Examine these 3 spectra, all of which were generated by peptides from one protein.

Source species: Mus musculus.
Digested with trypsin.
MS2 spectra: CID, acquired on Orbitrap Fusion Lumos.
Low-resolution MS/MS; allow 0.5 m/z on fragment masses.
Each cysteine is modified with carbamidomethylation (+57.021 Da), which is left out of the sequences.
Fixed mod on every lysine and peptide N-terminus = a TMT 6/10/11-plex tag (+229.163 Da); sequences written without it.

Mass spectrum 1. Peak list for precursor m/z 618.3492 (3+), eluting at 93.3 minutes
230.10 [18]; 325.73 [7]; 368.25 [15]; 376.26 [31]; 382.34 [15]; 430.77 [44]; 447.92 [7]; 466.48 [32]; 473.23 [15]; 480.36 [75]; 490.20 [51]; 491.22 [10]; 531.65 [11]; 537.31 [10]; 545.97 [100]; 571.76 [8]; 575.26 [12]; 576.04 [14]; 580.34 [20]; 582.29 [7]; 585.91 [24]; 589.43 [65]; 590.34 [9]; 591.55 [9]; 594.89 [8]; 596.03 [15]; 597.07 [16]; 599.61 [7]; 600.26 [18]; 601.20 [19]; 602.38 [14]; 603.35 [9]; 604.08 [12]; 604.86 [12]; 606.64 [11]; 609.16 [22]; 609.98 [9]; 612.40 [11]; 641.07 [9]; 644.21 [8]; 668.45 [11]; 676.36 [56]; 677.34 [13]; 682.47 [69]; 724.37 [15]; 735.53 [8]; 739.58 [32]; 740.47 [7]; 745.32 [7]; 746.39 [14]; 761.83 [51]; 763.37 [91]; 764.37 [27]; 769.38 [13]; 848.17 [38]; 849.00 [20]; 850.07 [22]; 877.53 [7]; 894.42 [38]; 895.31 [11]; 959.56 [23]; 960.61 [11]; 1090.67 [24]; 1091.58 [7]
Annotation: 376.26 y1; 490.20 y2; 676.36 y4; 763.37 y5; 894.42 y6; 447.92 y6++; 325.73 b3++; 430.77 b5++; 959.56 b6; 480.36 b6++; 589.43 b8++; 682.47 b10++; 739.58 b11++; 473.23 y2-NH3; 877.53 y6-NH3; 580.34 b8-H2O++; 735.53 a4; 382.34 b4++ or y5++; 545.97 b7++ or y8++; 746.39 b4-NH3 or y5-NH3; 1090.67 b7 or y8; 612.40 precursor-H2O+++; 491.22 y2 13C; 677.34 y4 13C; 764.37 y5 13C; 895.31 y6 13C; 960.61 b6 13C
Candidate: RTYIPVMSGENK
Conf.: 99%

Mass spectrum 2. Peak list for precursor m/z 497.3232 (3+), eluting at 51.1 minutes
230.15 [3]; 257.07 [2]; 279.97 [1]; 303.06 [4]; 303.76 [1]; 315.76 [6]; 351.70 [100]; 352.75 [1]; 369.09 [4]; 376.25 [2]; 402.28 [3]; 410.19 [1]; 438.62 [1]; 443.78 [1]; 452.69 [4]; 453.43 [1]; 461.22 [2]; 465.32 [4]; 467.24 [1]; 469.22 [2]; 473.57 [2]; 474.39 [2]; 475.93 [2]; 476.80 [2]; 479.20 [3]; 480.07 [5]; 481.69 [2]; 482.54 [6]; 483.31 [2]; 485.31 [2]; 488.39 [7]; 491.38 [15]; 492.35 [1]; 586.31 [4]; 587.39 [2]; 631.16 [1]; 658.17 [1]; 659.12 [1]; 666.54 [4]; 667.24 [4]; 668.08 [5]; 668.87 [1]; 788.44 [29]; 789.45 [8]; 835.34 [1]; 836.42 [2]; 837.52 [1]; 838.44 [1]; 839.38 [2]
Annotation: 376.25 y1; 586.31 y3; 788.44 y5; 351.70 b2++; 402.28 b3++; 491.38 precursor-H2O+++; 789.45 y5 13C
Candidate: KDTTPIK
Conf.: 90%

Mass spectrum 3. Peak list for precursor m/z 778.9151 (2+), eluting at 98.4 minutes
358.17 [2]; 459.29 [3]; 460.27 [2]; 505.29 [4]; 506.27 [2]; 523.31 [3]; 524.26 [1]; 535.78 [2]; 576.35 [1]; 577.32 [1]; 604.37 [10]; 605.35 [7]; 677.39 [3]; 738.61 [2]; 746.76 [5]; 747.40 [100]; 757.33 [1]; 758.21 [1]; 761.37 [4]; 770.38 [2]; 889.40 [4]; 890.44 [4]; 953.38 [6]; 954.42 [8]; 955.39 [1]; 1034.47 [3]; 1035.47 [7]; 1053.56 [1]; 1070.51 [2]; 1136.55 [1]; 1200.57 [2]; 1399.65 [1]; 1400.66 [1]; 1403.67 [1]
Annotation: 523.31 y2; 953.38 y6; 358.17 b1; 604.37 b3; 1035.47 y7-NH3; 576.35 a3; 524.26 y2 13C
Candidate: QFVPMSDM[Oxidation]K
Conf.: 98%

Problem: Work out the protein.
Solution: Titin (Ttn, A2ASS6).